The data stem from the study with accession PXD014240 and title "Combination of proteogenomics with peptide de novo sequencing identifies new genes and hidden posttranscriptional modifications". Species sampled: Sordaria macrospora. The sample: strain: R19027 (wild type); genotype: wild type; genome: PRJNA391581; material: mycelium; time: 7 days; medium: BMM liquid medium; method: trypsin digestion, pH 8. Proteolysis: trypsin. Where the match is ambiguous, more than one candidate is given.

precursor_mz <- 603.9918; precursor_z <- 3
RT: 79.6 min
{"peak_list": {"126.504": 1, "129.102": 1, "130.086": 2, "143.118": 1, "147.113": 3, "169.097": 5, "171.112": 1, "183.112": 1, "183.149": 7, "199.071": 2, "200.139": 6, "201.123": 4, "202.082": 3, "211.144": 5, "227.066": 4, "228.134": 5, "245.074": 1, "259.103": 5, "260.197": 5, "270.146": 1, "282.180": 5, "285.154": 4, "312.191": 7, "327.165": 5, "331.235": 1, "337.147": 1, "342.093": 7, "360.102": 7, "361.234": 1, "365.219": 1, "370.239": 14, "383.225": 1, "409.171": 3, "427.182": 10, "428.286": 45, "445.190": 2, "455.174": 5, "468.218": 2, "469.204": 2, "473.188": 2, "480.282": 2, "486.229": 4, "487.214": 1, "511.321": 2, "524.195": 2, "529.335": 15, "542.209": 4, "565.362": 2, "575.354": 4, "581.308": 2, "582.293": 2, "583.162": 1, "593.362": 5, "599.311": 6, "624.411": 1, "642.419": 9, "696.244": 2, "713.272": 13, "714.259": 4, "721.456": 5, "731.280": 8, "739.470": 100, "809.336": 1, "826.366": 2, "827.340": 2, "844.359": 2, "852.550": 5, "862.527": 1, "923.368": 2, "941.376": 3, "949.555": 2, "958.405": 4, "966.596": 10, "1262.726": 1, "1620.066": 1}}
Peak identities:
147.113 → y1+ +K
260.197 → y2+ +L
331.235 → y3+ +A
428.286 → y4+ +P
529.335 → y5+ +T
642.419 → y6+ +L
739.470 → y7+ +P
370.239 → y7++
852.550 → y8+ +L
966.596 → y9+ +N
245.074 → b2+ +ED
360.102 → b3+ +D
473.188 → b4+ +I
731.280 → b7+ +SNG
844.359 → b8+ +L
958.405 → b9+ +N
129.102 → y1-H2O+
130.086 → y1-NH3+
511.321 → y5-H2O+
624.411 → y6-H2O+
721.456 → y7-H2O+
361.234 → y7-H2O++
949.555 → y9-NH3+
227.066 → b2-H2O+
342.093 → b3-H2O+
455.174 → b4-H2O+
542.209 → b5-H2O+
713.272 → b7-H2O+
714.259 → b7-NH3+
826.366 → b8-H2O+
827.340 → b8-NH3+
941.376 → b9-NH3+
445.190 → a4+
143.118 → internal GL-CO
169.097 → internal PA
171.112 → internal GL
183.112 → internal IS-H2O
183.149 → internal LP-CO
200.139 → internal LN-CO
201.123 → internal IS
202.082 → internal SN
211.144 → internal LP
228.134 → internal LN
259.103 → internal SNG
270.146 → internal TPA
282.180 → internal PAL
285.154 → internal NGL
312.191 → internal PLT
383.225 → internal LTPA
480.282 → internal PLTPA
593.362 → internal PLTPAL
Candidate sequences:
#1 EDDISNGLNLPLTPALK | 99%
Error: +0.9 ppm
Cleavages seen: 13 of 16
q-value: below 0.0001
Protein: Glutamate decarboxylase (SMACR_12755, A0A8S8ZNC3)
Protein positions: 10-26
Taxon: Sordaria macrospora
Measured neutral mass: 1808.954 Da
Order taken from the database: E1-D2, S5-G7